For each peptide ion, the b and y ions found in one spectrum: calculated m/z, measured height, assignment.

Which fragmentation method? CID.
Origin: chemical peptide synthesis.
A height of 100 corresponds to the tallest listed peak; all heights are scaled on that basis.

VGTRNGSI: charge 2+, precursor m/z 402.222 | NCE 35
132.102 = 4 = y1
219.134 = 4 = y2
324.177 = 100 = y6 2+
336.675 = 8 = b7 2+
390.198 = 4 = y4
414.246 = 4 = b4
546.299 = 2 = y5
585.310 = 6 = b6
672.342 = 15 = b7

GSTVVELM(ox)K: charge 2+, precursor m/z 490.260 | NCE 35
145.061 = 2 = b2
147.113 = 4 = y1
246.108 = 10 = b3
268.641 = 2 = y4 2+
294.148 = 6 = y2
318.175 = 5 = y5 2+
345.177 = 26 = b4
367.709 = 10 = y6 2+
407.232 = 10 = y3
418.233 = 28 = y7 2+
444.245 = 25 = b5
461.749 = 12 = y8 2+
536.275 = 37 = y4
573.288 = 17 = b6
635.343 = 100 = y5
686.372 = 5 = b7
734.412 = 23 = y6
833.407 = 12 = b8
835.459 = 6 = y7

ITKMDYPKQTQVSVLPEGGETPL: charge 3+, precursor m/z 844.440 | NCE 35
589.301 = 2 = b5
667.842 = 2 = b11 2+
717.376 = 10 = b12 2+
752.365 = 4 = b6
760.893 = 2 = b13 2+
799.383 = 15 = y8
810.427 = 20 = b14 2+
866.969 = 31 = b15 2+
912.467 = 9 = y9
972.010 = 2 = y18 2+
980.016 = 5 = b17 2+
1008.527 = 1 = b18 2+
1098.568 = 4 = y11
1101.559 = 12 = b20 2+
1152.083 = 100 = b21 2+

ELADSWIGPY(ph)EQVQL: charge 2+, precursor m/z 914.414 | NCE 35
314.171 = 1 = b3
359.229 = 2 = y3
429.198 = 4 = b4
487.287 = 1 = y4
516.230 = 2 = b5
616.330 = 5 = y5
702.309 = 27 = b6
815.393 = 87 = b7
859.360 = 8 = y6
872.415 = 11 = b8
956.412 = 15 = y7
969.468 = 3 = b9
1013.434 = 100 = y8
1126.518 = 27 = y9
1212.497 = 5 = b10
1312.597 = 12 = y10
1341.540 = 9 = b11
1399.629 = 1 = y11
1469.599 = 12 = b12
1568.667 = 36 = b13
1585.693 = 4 = y13

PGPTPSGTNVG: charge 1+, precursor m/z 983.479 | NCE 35
537.267 = 3 = b6
594.288 = 7 = b7
631.305 = 100 = y7
695.336 = 12 = b8
732.352 = 4 = y8
809.379 = 18 = b9
829.405 = 47 = y9
886.427 = 18 = y10
908.447 = 68 = b10

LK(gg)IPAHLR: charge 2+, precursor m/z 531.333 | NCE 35
175.119 = 8 = y1
248.653 = 2 = y4 2+
288.203 = 8 = y2
353.722 = 2 = y6 2+
356.229 = 33 = b2
425.262 = 8 = y3
444.277 = 2 = b7 2+
469.313 = 62 = b3
474.791 = 34 = y7 2+
496.299 = 10 = y4
566.366 = 2 = b4
593.352 = 100 = y5
637.403 = 2 = b5
706.436 = 69 = y6
774.462 = 4 = b6
887.546 = 6 = b7
948.574 = 3 = y7

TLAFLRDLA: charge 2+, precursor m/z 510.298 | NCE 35
203.139 = 2 = y2
215.139 = 37 = b2
286.176 = 18 = b3
318.166 = 2 = y3
403.232 = 5 = y7 2+
409.232 = 6 = b7 2+
433.245 = 12 = b4
459.774 = 2 = y8 2+
465.774 = 48 = b8 2+
474.267 = 17 = y4
546.329 = 5 = b5
587.351 = 28 = y5
702.430 = 6 = b6
734.420 = 39 = y6
805.457 = 100 = y7
817.457 = 12 = b7
930.541 = 3 = b8